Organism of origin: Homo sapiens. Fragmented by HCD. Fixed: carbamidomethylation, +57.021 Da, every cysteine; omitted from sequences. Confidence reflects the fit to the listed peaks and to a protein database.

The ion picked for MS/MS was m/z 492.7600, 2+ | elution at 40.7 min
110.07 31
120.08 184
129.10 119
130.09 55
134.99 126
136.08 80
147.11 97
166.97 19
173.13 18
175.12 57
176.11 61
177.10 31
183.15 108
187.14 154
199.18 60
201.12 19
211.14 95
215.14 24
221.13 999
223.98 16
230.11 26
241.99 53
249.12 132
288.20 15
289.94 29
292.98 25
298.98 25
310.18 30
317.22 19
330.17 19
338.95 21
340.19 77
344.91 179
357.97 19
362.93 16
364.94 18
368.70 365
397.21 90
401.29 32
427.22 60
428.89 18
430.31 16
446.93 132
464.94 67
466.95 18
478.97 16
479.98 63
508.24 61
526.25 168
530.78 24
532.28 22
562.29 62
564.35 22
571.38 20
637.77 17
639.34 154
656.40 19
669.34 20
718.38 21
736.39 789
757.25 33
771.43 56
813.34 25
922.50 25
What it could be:
1) TFPLESYK [99%]
Modified residues: none | Elemental formula: C47H69N9O14 | Mass error: +9.2 ppm | From protein: 5'-AMP-activated protein kinase subunit gamma-2 (PRKAG2, Q9UGJ0) | Observed mass: 983.505 Da | Order taken from the database: T1-F2
Marked peaks: 120.08 [immonium F], 129.10 [y1-H2O], 130.09 [y1-NH3], 136.08 [immonium Y], 147.11 [y1], 183.15 [PL-CO internal], 211.14 [PL internal], 221.13 [a2], 249.12 [b2], 310.18 [y2], 330.17 [LES internal], 340.19 [PLE internal], 368.70 [y6++], 397.21 [y3], 427.22 [PLES internal], 508.24 [y4-H2O], 526.25 [y4], 639.34 [y5], 718.38 [y6-H2O], 736.39 [y6]